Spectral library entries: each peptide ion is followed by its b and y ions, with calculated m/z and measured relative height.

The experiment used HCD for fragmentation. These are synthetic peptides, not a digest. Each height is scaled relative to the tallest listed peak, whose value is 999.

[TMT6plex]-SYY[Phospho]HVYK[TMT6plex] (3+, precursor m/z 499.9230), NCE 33
317.20, 20 (b1)
376.28, 250 (y1)
388.24, 40 (y4²⁺)
430.68, 999 (b4²⁺)
480.21, 140 (b5²⁺)
480.27, 40 (b2)
539.34, 909 (y2)
561.75, 20 (b6²⁺)
591.28, 10 (y6²⁺)
638.41, 270 (y3)
723.30, 140 (b3)
775.47, 10 (y4)
860.35, 120 (b4)

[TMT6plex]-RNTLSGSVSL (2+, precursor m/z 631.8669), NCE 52
132.10, 999 (y1)
219.13, 555 (y2)
386.27, 361 (b1)
401.24, 305 (b5²⁺)
429.75, 389 (b6²⁺)
473.27, 166 (b7²⁺)
500.31, 111 (b2)
566.32, 166 (b9²⁺)
601.36, 194 (b3)
714.45, 83 (b4)
763.42, 69 (y8)
801.48, 83 (b5)
858.50, 208 (b6)
945.53, 97 (b7)

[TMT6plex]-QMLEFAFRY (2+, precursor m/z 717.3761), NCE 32
182.08, 100 (y1)
358.23, 420 (b1)
489.27, 360 (b2)
556.29, 110 (y4)
602.35, 260 (b3)
626.84, 539 (b8²⁺)
703.36, 509 (y5)
731.40, 999 (b4)
832.40, 170 (y6)
878.46, 699 (b5)
945.48, 320 (y7)
949.50, 949 (b6)
1076.52, 819 (y8)
1096.57, 390 (b7)

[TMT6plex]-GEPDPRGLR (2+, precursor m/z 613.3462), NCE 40
175.12, 60 (y1)
287.19, 50 (b1)
288.20, 10 (y2)
299.69, 90 (y5²⁺)
345.22, 50 (y3)
416.23, 250 (b2)
513.29, 30 (b3)
598.38, 500 (y5)
628.31, 999 (b4)
810.46, 20 (y7)

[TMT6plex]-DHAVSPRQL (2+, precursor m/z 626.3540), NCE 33
345.20, 999 (b1)
454.26, 180 (y8²⁺)
482.26, 290 (b2)
496.78, 729 (b7²⁺)
513.31, 130 (y4)
553.29, 340 (b3)
560.81, 300 (b8²⁺)
600.35, 300 (y5)
652.36, 420 (b4)
699.41, 220 (y6)
739.39, 360 (b5)
770.45, 260 (y7)
907.51, 919 (y8)

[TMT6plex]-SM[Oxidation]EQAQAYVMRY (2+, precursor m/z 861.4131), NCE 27
317.20, 100 (b1)
464.24, 130 (b2)
469.22, 80 (y3)
568.29, 80 (y4)
593.28, 80 (b3)
731.35, 100 (y5)
770.88, 999 (b11²⁺)
792.38, 80 (b5)
802.39, 130 (y6)
920.43, 90 (b6)
930.45, 140 (y7)
991.47, 220 (b7)
1001.49, 180 (y8)
1129.55, 300 (y9)
1154.53, 190 (b8)
1253.60, 120 (b9)
1258.59, 170 (y10)
1384.64, 50 (b10)
1405.62, 100 (y11)

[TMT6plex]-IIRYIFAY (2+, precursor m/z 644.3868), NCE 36
182.08, 810 (y1)
253.12, 486 (y2)
343.25, 459 (b1)
388.26, 459 (b4²⁺)
444.80, 540 (b5²⁺)
456.34, 351 (b2)
518.33, 999 (b6²⁺)
553.85, 756 (b7²⁺)
775.50, 108 (b4)
832.44, 297 (y6)
888.59, 351 (b5)
945.52, 675 (y7)
1035.66, 351 (b6)
1106.69, 189 (b7)